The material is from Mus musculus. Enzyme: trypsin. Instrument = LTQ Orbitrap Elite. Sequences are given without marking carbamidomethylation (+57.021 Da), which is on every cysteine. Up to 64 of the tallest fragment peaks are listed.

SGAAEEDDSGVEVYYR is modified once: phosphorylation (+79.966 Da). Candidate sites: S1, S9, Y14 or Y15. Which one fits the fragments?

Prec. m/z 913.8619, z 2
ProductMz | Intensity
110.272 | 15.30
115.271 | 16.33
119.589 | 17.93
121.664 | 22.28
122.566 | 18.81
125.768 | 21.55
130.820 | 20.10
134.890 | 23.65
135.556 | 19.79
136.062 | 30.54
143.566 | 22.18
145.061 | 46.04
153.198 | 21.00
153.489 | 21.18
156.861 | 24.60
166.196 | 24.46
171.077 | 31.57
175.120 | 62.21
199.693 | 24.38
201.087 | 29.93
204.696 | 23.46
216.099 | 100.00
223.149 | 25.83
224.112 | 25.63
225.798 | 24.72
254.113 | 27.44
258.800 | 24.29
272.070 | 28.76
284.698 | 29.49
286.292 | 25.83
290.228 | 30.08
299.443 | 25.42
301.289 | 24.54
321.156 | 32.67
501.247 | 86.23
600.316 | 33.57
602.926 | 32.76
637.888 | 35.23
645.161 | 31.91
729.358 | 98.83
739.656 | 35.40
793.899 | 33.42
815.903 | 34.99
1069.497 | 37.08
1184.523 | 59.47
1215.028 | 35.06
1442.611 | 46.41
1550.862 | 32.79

y3 at 501.247, y4 at 600.316 and y5 at 729.358: consistent with S9, not with Y14. y3 at 501.247, y4 at 600.316 and y5 at 729.358 will fit S9 but will not fit Y15. When tested against b2 at 145.061 and b3 at 216.099, the placement at S9 holds and the placement at S1 does not. The position is S9, as in SGAAEEDDS[+79.9663]GVEVYYR.

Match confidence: 0.99
What each peak is:
- b2, 145.061
- y1, 175.120
- b3, 216.099
- y2-NH3, 321.156
- y3, 501.247
- y4, 600.316
- y5, 729.358
- y9-H3PO4, 1069.497
- y10-H3PO4, 1184.523
- y12-H3PO4, 1442.611